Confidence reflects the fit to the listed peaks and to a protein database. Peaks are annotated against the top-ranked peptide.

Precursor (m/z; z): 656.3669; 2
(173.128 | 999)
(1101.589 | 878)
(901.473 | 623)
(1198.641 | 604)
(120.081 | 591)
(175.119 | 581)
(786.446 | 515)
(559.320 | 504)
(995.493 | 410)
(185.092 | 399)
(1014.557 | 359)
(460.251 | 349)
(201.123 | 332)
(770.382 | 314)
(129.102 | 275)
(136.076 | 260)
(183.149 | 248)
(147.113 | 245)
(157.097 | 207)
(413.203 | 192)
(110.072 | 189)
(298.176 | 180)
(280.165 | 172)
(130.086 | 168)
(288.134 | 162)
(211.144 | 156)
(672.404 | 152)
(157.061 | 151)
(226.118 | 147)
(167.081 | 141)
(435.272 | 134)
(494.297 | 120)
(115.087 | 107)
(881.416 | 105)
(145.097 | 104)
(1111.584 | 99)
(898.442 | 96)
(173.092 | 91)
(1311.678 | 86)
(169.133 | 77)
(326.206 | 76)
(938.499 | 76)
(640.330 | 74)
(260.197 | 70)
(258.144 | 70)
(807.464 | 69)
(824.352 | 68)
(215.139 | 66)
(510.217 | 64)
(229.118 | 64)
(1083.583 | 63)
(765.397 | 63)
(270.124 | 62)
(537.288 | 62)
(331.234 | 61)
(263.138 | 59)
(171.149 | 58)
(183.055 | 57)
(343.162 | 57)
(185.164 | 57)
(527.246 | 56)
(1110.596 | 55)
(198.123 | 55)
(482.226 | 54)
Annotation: 175.12 is y1, 460.25 is y4, 559.32 is y5, 672.40 is y6, 786.45 is y7, 901.47 is y8, 1014.56 is y9, 1101.59 is y10, 1198.64 is y11, 211.14 is b2, 298.18 is b3, 640.33 is b6, 1083.58 is y10-18, 280.17 is b3-18, 183.15 is a2, 129.10 is internal VG-28, 157.10 is internal VG, 167.08 is internal PS-18, 173.13 is internal SI-28, 185.09 is internal PS, 201.12 is internal SI, 229.12 is internal ID, 343.16 is internal IDN, 413.20 is internal PSID, 527.25 is internal PSIDN
Top hit: IPSIDNIVGLDR
ID confidence: 0.99
Mods: none
Error: -0.1 ppm
Explained intensity: 63%
Cleavages seen: 9 of 11
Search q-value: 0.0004
Precursor neutral mass: 1310.719 Da
Order taken from the database: G9-D11

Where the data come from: Species in the dataset: Spodoptera frugiperda and Trichoplusia ni. Sample conditions: strain: Sf21; material: cells; extract: tryptic peptides, high pH reversed-phase prefractionated; method: MaxQuant Andromeda peak list, HCD FTMS. The protease here was trypsin. Note that fragments of known charge are reported as if singly charged.